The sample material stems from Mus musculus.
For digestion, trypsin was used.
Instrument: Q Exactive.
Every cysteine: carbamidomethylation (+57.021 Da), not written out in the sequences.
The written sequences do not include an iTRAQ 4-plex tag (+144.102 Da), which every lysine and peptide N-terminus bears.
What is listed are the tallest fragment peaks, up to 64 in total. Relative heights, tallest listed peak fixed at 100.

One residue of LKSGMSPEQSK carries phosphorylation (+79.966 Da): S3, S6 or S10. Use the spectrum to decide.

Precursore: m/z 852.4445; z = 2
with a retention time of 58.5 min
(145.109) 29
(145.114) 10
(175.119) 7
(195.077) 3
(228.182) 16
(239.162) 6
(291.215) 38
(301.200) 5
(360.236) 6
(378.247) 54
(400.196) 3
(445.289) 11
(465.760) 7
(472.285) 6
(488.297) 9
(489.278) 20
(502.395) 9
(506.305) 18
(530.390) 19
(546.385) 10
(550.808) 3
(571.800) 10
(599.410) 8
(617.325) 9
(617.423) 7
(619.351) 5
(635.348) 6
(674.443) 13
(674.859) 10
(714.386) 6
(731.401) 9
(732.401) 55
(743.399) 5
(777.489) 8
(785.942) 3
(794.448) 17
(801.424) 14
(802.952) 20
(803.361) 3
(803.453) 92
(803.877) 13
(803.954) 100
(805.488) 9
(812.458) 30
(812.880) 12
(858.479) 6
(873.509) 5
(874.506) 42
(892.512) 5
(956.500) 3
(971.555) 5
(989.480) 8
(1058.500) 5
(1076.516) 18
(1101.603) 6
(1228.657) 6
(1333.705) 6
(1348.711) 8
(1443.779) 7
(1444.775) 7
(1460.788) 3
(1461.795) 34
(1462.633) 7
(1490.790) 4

With the modification at S6, the peptide reads LKSGMS(ph)PEQSK. A fit to b3 at 617.423, b4 at 674.443 and b5 at 805.488 is obtained with S6 and not with S3. y2 at 378.247, y3 at 506.305 and y5 at 732.401 can be explained by S6 but not by S10.

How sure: 0.99
Fragment assignments: 803.95 p-98(2+)+i, 803.45 p-98(2+), 732.40 y5, 378.25 y2, 874.51 b6-98, 291.22 y1, 145.11 intact tag, 489.28 y3-17, 530.39 b2, 506.31 y3, 1076.52 y9-98, 801.42 y6-98, 674.44 b4, 674.86 y10-98(2+), 488.30 y3-18, 805.49 b5, 502.40 a2, 777.49 a5, 599.41 b3-18, 1348.71 y10-98, 989.48 y8-98, 617.42 b3, 635.35 y4, 360.24 y2-18, 1228.66 b9-98, 714.39 y5-18, 971.56 b7-98, 550.81 b8-98(2+)